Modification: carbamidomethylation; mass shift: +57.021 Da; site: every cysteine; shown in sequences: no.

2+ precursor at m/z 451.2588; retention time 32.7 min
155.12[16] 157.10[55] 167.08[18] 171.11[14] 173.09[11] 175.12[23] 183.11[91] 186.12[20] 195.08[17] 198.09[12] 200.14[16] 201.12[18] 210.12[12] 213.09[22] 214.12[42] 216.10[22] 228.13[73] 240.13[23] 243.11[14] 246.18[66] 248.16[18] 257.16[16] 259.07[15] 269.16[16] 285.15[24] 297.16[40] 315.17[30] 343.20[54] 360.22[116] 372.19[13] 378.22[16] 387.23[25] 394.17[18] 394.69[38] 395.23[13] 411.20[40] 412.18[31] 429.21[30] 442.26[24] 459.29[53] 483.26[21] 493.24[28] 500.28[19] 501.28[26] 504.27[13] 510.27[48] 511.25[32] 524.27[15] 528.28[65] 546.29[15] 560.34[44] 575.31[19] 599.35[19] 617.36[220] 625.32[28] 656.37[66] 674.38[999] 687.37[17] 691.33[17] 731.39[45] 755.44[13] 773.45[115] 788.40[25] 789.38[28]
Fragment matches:
- 246.18: y2 +VK
- 360.22: y3 +N
- 459.29: y4 +V
- 560.34: y5 +T
- 617.36: y6 +G
- 674.38: y7 +G
- 773.45: y8 +V
- 387.23: y8²⁺
- 228.13: b3 +GAV
- 285.15: b4 +G
- 343.20: y3-NH3
- 599.35: y6-H2O
- 656.37: y7-H2O
- 755.44: y8-H2O
- 378.22: y8-H2O²⁺
- 210.12: b3-H2O
- 200.14: a3
- 257.16: a4
- 442.26: precursor-H2O²⁺
- 157.10: VG internal
- 171.11: AV internal
- 183.11: TV-H2O internal
- 186.12: VN-CO internal
- 198.09: GGT-H2O internal
- 201.12: TV internal
- 214.12: VN internal
- 216.10: GGT internal
- 297.16: TVN-H2O internal
- 315.17: TVN internal
- 372.19: GTVN internal
Peptide: GAVGGTVNVK [99%]
Elemental formula: C38H68N12O13 | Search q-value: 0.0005 | Protein match: Outer membrane protein c (oprC, O66812) | Position in protein: 124-133 | Organism: Aquifex aeolicus

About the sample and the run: Taxon: Aquifex aeolicus. Sample details: strain: VF5; material: cells; medium: SME mineral medium with thiosulfate under H2/CO2; time: late exponential phase; extract: total protein extract (5% SDS), S-Trap digestion. The peptides come from proteins digested with trypsin. Fragmentation by HCD; spectra measured on Q Exactive.